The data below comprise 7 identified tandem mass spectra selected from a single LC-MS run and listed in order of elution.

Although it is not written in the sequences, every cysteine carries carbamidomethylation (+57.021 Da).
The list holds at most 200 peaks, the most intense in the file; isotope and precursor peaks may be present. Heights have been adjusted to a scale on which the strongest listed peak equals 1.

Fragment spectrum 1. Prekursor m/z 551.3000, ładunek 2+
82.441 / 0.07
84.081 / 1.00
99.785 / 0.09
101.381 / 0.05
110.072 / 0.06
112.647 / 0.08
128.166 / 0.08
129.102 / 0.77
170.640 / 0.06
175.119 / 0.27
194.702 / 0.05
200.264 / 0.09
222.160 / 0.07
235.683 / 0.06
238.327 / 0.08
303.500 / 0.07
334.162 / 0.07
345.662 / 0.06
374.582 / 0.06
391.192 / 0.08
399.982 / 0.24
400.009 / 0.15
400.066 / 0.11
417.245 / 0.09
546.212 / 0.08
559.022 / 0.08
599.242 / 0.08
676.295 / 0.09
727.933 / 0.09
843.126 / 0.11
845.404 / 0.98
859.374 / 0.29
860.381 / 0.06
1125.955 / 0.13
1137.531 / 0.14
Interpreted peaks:
y1	175.119
y3	417.245
y7	845.404
immonium K-NH3	84.081
Top candidate: KKPESDELR [strong]
Backbone bonds with an ion: 3 of 8 | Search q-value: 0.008

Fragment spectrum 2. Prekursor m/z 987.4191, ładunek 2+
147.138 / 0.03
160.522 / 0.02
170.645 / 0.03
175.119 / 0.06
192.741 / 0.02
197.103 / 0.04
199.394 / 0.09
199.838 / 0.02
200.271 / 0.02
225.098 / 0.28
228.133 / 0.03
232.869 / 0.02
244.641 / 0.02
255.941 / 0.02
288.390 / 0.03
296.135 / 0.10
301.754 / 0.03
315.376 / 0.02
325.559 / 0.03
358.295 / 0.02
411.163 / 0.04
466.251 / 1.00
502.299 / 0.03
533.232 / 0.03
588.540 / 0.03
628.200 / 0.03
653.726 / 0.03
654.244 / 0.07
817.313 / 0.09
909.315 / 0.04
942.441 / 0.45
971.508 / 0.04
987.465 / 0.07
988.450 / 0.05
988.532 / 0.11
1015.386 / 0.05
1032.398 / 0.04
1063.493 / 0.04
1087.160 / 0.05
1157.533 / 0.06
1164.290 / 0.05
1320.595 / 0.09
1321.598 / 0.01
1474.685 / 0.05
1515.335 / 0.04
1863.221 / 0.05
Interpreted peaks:
y1	175.119
y4	466.251
y8	942.441
y10	1157.533
y11	1320.595
b2	225.098
b3	296.135
b4	411.163
b6	654.244
b7	817.313
b9	1032.398
a2	197.103
y11 M+1	1321.598
Top candidate: SHADNEYSQPTYDPHGR [very strong]
Backbone bonds with an ion: 8 of 16 | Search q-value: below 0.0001

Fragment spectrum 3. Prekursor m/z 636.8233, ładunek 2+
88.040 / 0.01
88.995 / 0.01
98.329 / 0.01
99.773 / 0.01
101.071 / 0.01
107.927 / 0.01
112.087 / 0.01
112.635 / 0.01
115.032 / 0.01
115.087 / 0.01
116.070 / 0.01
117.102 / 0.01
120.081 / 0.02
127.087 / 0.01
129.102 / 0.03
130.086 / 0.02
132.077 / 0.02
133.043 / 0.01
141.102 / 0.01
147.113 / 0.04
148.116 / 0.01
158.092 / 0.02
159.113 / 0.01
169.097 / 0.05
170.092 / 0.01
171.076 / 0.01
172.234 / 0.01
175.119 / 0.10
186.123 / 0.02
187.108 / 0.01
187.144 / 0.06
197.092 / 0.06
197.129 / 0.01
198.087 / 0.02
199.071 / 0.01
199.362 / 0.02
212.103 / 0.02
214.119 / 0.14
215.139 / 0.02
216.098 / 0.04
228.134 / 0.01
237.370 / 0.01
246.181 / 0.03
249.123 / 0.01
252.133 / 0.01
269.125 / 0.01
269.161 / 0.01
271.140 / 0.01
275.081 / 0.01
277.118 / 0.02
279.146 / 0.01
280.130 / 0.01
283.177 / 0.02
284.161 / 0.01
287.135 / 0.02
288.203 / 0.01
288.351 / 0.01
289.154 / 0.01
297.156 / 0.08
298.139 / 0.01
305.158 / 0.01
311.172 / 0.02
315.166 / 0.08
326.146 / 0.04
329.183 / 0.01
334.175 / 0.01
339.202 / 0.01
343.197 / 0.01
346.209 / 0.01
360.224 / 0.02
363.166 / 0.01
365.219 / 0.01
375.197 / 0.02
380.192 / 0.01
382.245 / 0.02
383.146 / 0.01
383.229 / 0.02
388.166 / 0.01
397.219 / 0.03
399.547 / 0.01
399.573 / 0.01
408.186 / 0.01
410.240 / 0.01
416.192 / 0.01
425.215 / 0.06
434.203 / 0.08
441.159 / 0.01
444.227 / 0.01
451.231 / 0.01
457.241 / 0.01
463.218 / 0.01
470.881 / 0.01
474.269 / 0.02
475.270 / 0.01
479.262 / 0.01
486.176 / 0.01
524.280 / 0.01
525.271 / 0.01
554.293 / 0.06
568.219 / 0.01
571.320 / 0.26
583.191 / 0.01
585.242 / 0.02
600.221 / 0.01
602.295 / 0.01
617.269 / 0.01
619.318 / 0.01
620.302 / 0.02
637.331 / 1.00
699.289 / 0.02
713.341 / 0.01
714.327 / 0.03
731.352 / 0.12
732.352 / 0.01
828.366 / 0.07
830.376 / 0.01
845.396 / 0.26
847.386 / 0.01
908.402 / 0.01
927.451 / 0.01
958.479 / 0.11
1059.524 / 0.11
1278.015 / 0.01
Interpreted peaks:
y1	147.113
y2	246.181
y3	360.224
y4	474.269
y5	571.320
y6	731.352
y7	845.396
y8	958.479
y9	1059.524
b2	214.119
b3	315.166
y1-H2O	129.102
y1-NH3	130.086
y3-NH3	343.197
y4-NH3	457.241
y5-NH3	554.293
y6-NH3	714.327
y7-NH3	828.366
b2-NH3	197.092
b3-H2O	297.156
b3-NH3	298.139
b4-H2O	410.240
b5-H2O	524.280
b5-NH3	525.271
a2	186.123
internal TL-CO	187.144
internal TL-H2O	197.129
internal NT-H2O	198.087
internal PN	212.103
internal TL	215.139
internal NT	216.098
internal LN	228.134
internal NC	275.081
internal NTL-H2O	311.172
internal PNN	326.146
internal NTL	329.183
internal LNC	388.166
internal PNNV	425.215
internal NCPN	486.176
immonium C(cam)	133.043
y1 M+1	148.116
y4 M+1	475.270
y6 M+1	732.352
Top candidate: VNTLNCPNNVK [very strong]
Backbone bonds with an ion: 9 of 10 | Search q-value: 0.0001

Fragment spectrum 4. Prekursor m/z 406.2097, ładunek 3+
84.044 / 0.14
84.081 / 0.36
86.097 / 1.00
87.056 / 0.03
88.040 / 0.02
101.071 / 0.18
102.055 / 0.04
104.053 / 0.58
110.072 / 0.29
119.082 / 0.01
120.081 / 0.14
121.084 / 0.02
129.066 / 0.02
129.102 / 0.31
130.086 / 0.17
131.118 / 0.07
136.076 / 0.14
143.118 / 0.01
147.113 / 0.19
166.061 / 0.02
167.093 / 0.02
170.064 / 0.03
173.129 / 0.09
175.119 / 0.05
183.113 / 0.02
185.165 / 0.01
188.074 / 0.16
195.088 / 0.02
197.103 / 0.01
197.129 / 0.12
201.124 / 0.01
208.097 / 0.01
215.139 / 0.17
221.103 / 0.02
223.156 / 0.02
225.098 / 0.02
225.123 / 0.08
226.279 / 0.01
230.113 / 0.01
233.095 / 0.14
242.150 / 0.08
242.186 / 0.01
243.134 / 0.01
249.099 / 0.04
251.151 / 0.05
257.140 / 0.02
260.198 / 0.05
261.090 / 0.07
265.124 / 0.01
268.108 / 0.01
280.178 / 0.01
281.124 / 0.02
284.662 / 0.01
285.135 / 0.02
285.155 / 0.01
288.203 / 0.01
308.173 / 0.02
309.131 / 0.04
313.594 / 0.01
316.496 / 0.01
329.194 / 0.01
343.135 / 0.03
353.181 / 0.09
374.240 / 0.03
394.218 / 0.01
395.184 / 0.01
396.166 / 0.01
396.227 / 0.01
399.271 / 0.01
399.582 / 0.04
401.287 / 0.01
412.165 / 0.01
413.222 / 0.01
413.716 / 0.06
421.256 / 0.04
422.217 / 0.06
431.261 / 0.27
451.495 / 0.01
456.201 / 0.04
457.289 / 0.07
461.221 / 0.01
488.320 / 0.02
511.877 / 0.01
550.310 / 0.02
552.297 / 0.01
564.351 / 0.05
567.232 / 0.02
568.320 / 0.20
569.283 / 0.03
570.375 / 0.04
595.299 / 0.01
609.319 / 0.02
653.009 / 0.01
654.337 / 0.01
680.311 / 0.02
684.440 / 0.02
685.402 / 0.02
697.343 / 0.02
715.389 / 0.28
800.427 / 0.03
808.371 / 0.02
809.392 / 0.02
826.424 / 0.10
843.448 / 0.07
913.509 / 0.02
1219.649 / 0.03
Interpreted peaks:
y1	147.113
y2	260.198
y3	374.240
y4	431.261
y5	568.320
y5++	284.662
y6	715.389
y7	843.448
b2	261.090
y1-H2O	129.102
y1-NH3	130.086
y2-H2O	242.186
y7-NH3	826.424
y7-NH3++	413.716
a2	233.095
internal HG-CO	167.093
internal HG	195.088
internal EL-CO	215.139
internal EL-H2O	225.123
internal LQ	242.150
internal EL	243.134
internal FH-CO	257.140
internal FH	285.135
internal GNL	285.155
internal HGN	309.131
internal HGNL	422.217
internal FHGN	456.201
immonium E-H2O	84.044
immonium K-NH3	84.081
immonium L/I	86.097
immonium N	87.056
immonium Q	101.071
immonium E	102.055
immonium M	104.053
immonium H	110.072
immonium F	120.081
immonium F M+1	121.084
Top candidate: MELQFHGNLK [very strong]
Backbone bonds with an ion: 8 of 9 | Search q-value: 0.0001

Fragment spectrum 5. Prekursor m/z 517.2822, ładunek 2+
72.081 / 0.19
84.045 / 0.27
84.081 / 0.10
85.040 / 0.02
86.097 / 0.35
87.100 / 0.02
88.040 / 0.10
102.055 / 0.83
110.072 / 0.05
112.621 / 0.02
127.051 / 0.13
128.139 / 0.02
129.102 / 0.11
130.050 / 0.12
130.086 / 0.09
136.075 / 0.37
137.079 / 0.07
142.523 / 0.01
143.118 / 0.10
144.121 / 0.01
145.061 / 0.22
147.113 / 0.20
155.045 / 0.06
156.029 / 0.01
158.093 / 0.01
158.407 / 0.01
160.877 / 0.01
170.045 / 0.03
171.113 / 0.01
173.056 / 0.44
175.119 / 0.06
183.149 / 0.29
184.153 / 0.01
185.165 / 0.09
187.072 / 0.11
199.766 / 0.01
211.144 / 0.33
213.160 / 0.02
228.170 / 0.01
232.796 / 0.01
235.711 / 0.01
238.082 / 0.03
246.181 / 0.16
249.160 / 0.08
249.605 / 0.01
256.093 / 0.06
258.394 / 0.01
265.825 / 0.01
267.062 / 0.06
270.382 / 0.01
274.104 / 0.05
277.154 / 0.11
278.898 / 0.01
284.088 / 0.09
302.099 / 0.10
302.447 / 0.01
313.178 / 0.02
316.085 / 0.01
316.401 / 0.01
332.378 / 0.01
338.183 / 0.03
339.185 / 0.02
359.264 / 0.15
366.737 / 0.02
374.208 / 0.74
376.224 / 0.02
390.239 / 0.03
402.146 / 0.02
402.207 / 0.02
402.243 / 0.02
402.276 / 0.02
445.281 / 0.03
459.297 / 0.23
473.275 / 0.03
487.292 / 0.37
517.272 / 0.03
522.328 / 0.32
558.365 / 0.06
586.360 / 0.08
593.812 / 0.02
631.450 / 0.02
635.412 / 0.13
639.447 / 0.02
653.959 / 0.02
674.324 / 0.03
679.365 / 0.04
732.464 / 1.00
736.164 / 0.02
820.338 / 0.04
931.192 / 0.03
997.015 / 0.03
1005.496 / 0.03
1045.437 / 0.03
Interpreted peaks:
y1	147.113
y2	246.181
y3	359.264
y4	522.328
y5	635.412
y6	732.464
y6++	366.737
b2	173.056
b3	302.099
y1-H2O	129.102
y1-NH3	130.086
y2-H2O	228.170
b2-H2O	155.045
b3-H2O	284.088
a1	88.040
a2	145.061
a3	274.104
internal PL-CO	183.149
internal IV-CO	185.165
internal GE	187.072
internal PL	211.144
internal IV	213.160
internal LY-CO	249.160
internal LY	277.154
internal PLY	374.208
internal YIV	376.224
internal LYI	390.239
internal PLYI	487.292
internal PLYIV	586.360
immonium V	72.081
immonium E-H2O	84.045
immonium K-NH3	84.081
immonium L/I	86.097
immonium E	102.055
immonium Y	136.075
immonium L/I M+1	87.100
immonium Y M+1	137.079
internal PL-CO M+1	184.153
Top candidate: DGEPLYIVK [very strong]
Backbone bonds with an ion: 7 of 8 | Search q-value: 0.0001

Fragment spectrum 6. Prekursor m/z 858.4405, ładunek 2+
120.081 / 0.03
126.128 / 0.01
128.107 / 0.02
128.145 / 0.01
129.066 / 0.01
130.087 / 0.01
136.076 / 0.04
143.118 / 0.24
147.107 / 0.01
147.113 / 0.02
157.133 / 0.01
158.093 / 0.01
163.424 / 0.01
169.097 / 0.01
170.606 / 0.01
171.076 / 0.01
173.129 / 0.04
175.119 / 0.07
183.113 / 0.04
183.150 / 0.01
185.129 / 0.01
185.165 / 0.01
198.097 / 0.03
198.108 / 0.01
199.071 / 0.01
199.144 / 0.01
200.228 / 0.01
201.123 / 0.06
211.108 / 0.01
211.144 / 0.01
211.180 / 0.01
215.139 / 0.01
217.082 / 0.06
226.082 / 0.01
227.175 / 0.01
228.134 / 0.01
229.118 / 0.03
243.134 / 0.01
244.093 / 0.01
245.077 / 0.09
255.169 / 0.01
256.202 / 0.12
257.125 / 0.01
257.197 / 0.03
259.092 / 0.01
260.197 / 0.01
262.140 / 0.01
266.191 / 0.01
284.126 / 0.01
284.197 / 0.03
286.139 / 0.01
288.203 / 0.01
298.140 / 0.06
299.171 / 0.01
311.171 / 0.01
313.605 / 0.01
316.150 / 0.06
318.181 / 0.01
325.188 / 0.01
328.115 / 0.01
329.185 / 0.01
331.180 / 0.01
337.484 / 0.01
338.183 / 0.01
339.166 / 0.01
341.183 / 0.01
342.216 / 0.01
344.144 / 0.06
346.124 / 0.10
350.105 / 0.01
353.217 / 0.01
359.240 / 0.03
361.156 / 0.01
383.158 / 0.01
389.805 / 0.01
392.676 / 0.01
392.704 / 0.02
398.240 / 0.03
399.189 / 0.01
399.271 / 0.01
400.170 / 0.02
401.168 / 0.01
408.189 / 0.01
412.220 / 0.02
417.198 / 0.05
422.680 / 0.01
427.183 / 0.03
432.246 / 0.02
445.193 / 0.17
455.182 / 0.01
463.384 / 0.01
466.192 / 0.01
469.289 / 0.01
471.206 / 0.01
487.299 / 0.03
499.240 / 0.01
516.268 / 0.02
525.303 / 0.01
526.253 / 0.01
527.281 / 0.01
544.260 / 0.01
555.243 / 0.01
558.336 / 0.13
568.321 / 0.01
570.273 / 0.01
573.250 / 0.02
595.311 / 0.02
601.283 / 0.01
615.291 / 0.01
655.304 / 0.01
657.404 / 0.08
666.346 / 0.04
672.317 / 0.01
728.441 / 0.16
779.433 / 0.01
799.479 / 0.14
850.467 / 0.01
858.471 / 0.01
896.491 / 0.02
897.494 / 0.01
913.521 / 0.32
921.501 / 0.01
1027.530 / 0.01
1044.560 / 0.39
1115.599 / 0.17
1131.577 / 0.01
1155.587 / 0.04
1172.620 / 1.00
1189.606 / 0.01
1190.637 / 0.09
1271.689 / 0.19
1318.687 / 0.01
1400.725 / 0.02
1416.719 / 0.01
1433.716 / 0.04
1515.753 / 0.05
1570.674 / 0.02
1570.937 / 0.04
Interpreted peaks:
y1	175.119
y2	288.203
y3	359.240
y4	487.299
y5	558.336
y6	657.404
y7	728.441
y8	799.479
y9	913.521
y10	1044.560
y11	1115.599
y12	1172.620
y13	1271.689
y14	1400.725
y15	1515.753
b2	201.123
b3	316.150
b4	445.193
b5	544.260
b6	601.283
b7	672.317
y1-NH3	158.093
y3-NH3	342.216
y4-H2O	469.289
y9-NH3	896.491
y10-NH3	1027.530
y12-NH3	1155.587
b2-H2O	183.113
b3-H2O	298.140
b4-H2O	427.183
b5-H2O	526.253
a2	173.129
a4	417.198
a5	516.268
internal GA	129.066
internal AL-CO	157.133
internal AL	185.129
internal TD-H2O	199.071
internal EV-H2O	211.108
internal TD	217.082
internal VGA	228.134
internal EV	229.118
internal DE	245.077
internal NAA	257.125
internal EVG	286.139
internal VAQ	299.171
internal TDE-H2O	328.115
internal DEV	344.144
internal TDE	346.124
internal DEVG	401.168
y9-NH3 M+1	897.494
Top candidate: VTDEVGAMNAAVAQALR [very strong]
Backbone bonds with an ion: 15 of 16 | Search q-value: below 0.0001

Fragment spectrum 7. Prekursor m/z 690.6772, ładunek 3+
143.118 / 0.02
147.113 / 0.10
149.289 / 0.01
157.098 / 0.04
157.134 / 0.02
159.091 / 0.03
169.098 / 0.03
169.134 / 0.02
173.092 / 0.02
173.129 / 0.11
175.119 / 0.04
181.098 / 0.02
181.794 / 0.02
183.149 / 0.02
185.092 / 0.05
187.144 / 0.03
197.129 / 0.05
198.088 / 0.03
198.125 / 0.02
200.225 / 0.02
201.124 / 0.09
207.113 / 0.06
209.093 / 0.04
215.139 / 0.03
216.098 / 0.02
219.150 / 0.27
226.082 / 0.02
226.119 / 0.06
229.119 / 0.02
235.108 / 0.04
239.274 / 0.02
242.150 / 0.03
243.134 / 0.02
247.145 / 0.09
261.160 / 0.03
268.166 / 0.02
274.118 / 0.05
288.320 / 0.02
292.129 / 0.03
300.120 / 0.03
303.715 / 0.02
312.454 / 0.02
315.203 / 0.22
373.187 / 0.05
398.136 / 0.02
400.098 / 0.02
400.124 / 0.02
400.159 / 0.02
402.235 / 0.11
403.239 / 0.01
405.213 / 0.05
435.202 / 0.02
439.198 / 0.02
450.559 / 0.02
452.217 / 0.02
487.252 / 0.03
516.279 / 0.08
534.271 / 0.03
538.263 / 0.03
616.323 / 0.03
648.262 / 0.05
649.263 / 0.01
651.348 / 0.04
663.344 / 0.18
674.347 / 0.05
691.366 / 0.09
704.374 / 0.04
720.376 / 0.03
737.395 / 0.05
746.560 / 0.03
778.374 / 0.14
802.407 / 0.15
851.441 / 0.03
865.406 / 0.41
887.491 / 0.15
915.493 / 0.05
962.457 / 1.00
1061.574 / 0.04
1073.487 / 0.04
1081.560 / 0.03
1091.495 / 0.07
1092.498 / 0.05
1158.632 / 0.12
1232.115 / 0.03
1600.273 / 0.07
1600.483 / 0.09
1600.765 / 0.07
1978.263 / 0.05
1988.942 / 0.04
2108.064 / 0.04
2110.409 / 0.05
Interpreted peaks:
y1	147.113
y3	315.203
y4	402.235
y5	516.279
y6	663.344
y7	778.374
y8	865.406
y9	962.457
y10	1091.495
b2	247.145
b5	538.263
b6	651.348
y2-NH3	201.124
y10-H2O	1073.487
b4-H2O	373.187
a2	219.150
internal VG	157.098
internal PA	169.098
internal PS	185.092
internal QS-H2O	198.088
internal SF-CO	207.113
internal LE-CO	215.139
internal QS	216.098
internal SF	235.108
internal IQ	242.150
internal LE	243.134
internal FI	261.160
internal GSF-H2O	274.118
internal GSF	292.129
internal PSD	300.120
internal GSFI	405.213
internal PSDFNS	648.262
y4 M+1	403.239
internal PSDFNS M+1	649.263
y10 M+1	1092.498
Top candidate: FVGSFIQSLEPSDFNSPAK [very strong]
Backbone bonds with an ion: 12 of 18 | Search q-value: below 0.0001

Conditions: Sampled organism(s): Schistosoma mansoni. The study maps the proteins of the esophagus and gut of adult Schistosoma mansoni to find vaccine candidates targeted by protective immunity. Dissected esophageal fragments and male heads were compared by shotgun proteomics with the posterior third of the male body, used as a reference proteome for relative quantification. Proteins were digested with trypsin.